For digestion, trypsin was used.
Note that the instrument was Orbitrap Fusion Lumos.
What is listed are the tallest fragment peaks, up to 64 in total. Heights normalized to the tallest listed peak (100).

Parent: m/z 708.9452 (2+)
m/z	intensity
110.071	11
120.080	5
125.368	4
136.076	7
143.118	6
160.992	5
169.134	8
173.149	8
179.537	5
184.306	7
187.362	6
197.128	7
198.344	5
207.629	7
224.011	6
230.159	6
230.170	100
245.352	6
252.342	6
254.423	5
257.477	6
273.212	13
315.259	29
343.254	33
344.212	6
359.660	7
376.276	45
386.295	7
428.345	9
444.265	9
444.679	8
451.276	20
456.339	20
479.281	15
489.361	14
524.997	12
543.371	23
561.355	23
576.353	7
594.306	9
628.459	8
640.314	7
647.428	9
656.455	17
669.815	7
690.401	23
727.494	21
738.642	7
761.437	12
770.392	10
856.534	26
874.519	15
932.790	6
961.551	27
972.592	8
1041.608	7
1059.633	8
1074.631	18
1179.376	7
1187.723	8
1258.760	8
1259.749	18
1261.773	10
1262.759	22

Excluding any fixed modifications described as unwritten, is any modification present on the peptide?
Yes, a TMT 6/10/11-plex tag on the N-terminus and a TMT 6/10/11-plex tag on K9.

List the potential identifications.
(+229.16)-LLSLAEGQK(+229.16)
Conf.: 0.99

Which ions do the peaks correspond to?
376.276 (y1), 561.355 (y3), 690.401 (y4), 761.437 (y5), 874.519 (y6), 961.551 (y7), 1074.631 (y8), 343.254 (b1), 456.339 (b2), 543.371 (b3), 656.455 (b4), 727.494 (b5), 856.534 (b6), 1041.608 (b8), 315.259 (a1), 428.345 (a2), 628.459 (a4), 230.170 (intact tag)

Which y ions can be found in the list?
y1, y3, y4, y5, y6, y7 and y8.

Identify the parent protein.
Focadhesin (FOCAD, A0A8C0TD29), residues 335 to 343.

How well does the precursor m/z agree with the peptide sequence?
The computed m/z is 708.9450; the error is therefore +0.3 ppm.

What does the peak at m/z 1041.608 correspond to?
m/z 1041.608 is labelled b8, which refers to the first 8 residues (LLSLAEGQ), charge 1+.